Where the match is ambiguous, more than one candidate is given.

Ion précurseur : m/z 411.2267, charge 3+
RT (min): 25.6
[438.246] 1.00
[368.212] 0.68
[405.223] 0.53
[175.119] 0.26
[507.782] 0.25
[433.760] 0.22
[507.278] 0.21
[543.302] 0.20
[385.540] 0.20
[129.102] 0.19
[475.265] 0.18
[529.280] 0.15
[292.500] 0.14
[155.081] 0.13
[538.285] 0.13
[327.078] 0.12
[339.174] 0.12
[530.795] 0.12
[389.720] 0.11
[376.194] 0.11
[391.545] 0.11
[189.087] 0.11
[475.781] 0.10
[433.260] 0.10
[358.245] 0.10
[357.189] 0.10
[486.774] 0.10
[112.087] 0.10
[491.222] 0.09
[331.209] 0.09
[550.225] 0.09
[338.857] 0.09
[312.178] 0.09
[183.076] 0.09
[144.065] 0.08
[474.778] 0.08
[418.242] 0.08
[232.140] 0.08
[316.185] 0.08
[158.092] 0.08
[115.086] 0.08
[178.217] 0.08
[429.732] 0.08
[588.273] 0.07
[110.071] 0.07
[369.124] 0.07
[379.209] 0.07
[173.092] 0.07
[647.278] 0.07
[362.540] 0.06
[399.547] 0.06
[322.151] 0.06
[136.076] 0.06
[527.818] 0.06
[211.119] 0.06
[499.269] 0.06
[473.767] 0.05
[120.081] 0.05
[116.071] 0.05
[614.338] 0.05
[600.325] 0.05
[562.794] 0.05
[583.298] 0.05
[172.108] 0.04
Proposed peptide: EARPFRGSVGR, probability 0.99
PTMs: none
Formula: C52H86N20O15
Calculated monoisotopic mass: 1230.6582 Da
Share of listed intensity explained: 56%
Backbone bonds with an ion: 9 of 10
Neutral mass: 1230.658 Da
Order not fixed by the main ion series: A2-R3
What each peak is: 112.087 = imm. R-17 | 120.081 = imm. F | 158.092 = y1-17 | 173.092 = a2 | 175.119 = y1 | 183.076 = b2-18 | 232.140 = y2 | 292.500 = y8^3 | 316.185 = y6^2 | 331.209 = y3 | 339.174 = b3-18 | 357.189 = b3 | 368.212 = y10^3 | 379.209 = b6^2 | 389.720 = y7^2 | 405.223 = prec-18^3 | 418.242 = y4 | 429.732 = y8-17^2 | 438.246 = y8^2 | 475.265 = y5 | 507.782 = y9-17^2 | 529.280 = b10^2 | 543.302 = y10-17^2 | 583.298 = b5-18 | 614.338 = y6-17

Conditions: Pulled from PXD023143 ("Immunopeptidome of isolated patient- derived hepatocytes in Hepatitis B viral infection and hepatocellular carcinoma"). The sample analysed here came from Homo sapiens. Sample conditions: extract: HLA-I bound peptides (immunoprecipitation). No protease digestion was performed before the peptides were measured. Measured on Orbitrap Fusion Lumos (HCD).